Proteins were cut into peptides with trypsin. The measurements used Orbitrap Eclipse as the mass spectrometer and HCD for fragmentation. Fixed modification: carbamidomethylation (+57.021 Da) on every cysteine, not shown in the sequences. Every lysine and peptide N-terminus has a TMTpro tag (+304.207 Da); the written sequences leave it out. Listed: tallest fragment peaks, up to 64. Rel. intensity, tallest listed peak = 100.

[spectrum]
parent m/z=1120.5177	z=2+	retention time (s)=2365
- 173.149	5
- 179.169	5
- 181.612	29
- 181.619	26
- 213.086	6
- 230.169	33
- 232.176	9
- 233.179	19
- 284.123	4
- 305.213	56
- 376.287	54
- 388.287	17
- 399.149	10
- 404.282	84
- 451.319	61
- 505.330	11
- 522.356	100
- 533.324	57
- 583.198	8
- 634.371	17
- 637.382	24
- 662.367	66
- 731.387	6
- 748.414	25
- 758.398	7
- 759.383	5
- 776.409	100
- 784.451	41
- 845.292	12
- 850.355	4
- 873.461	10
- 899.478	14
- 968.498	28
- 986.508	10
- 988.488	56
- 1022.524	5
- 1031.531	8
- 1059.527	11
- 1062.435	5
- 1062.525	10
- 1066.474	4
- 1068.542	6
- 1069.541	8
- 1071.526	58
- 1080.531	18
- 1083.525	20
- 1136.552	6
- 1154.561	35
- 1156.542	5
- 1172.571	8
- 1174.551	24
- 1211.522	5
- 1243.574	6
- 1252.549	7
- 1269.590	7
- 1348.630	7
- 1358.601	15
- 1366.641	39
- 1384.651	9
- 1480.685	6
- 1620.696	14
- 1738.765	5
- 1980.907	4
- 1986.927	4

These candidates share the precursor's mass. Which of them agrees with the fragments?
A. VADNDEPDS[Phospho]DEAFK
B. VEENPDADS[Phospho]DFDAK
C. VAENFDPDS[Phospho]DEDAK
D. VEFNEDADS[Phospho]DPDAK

B. The matched b and y ions number 2 for A, 15 for B, 4 for C and 5 for D.

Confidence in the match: 0.99
Peak labels: int(PD) 213.086, int(PDA) 284.123, intact tag 305.213, a(1) 376.287, int(PDAD) 399.149, b(1) 404.282, y(1) 451.319, a(2) 505.330, y(2) 522.356, b(2) 533.324, a(3) 634.371, y(3) 637.382, b(3) 662.367, a(4) 748.414, b(4)-H2O 758.398, b(4)-NH3 759.383, b(4) 776.409, y(4) 784.451, b(5) 873.461, y(5) 899.478, y(6)-H3PO4 968.498, b(6) 988.488, a(7) 1031.531, b(7) 1059.527, y(6) 1066.474, prec-H3PO4++ 1071.526, y(7)-H3PO4 1083.525, y(8)-H3PO4 1154.561, b(8)-H2O 1156.542, b(8) 1174.551, b(9)-H3PO4 1243.574, y(8) 1252.549, y(9)-H3PO4 1269.590, b(10)-H3PO4 1358.601, y(10)-H3PO4 1366.641, y(11)-H3PO4 1480.685, b(12)-H3PO4 1620.696, y(13)-H3PO4 1738.765